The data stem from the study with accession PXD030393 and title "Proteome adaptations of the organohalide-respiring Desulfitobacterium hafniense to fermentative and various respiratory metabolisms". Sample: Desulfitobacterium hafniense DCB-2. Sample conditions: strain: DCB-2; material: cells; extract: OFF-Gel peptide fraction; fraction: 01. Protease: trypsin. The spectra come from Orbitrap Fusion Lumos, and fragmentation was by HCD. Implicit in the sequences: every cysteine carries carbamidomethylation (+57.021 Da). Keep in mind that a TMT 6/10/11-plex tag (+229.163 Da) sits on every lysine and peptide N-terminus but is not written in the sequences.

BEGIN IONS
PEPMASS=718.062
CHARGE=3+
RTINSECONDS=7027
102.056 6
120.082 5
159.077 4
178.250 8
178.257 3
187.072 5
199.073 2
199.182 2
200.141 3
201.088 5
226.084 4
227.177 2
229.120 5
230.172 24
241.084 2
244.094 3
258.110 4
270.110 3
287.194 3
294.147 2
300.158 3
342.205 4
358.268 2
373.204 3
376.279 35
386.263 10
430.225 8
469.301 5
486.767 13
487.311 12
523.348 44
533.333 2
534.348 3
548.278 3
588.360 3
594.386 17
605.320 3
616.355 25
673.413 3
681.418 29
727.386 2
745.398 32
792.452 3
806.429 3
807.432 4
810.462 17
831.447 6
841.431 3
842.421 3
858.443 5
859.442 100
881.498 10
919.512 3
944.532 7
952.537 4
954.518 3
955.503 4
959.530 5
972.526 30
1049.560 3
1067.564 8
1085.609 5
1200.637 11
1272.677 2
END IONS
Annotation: y1 (376.279), y2 (523.348), y3 (594.386), y4 (681.418), y5 (810.462), y6 (881.498), y7 (952.537), y8 (1067.564), b1 (287.194), b2 (386.263), b3 (487.311), b4 (616.355), b5 (745.398), b6 (859.442), b7 (972.526), b8 (1085.609), b9 (1200.637), y5-H2O (792.452), y8-H2O (1049.560), b3-H2O (469.301), b5-H2O (727.386), b6-H2O (841.431), b6-NH3 (842.421), b7-H2O (954.518), b7-NH3 (955.503), a2 (358.268), a4 (588.360), a6 (831.447), a7 (944.532), SA internal (159.077), DA internal (187.072), LL-CO internal (199.182), AE internal (201.088), EN-H2O internal (226.084), LL internal (227.177), LD internal (229.120), EN internal (244.094), DAA internal (258.110), LDA internal (300.158), LLD internal (342.205), imm(E) (102.056), imm(F) (120.082), cleaved tag (230.172)
What it could be:
* GVTEENLLDAAESAFK, probability 0.99
Modified residues: only the fixed ones; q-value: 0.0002; Protein match: Radical SAM domain protein (Dhaf_4341, B8FUS6); Position in protein: 389-404; Protein's organism: Desulfitobacterium hafniense; Precursor neutral mass: 2151.164 Da; Order not fixed by the main ion series: none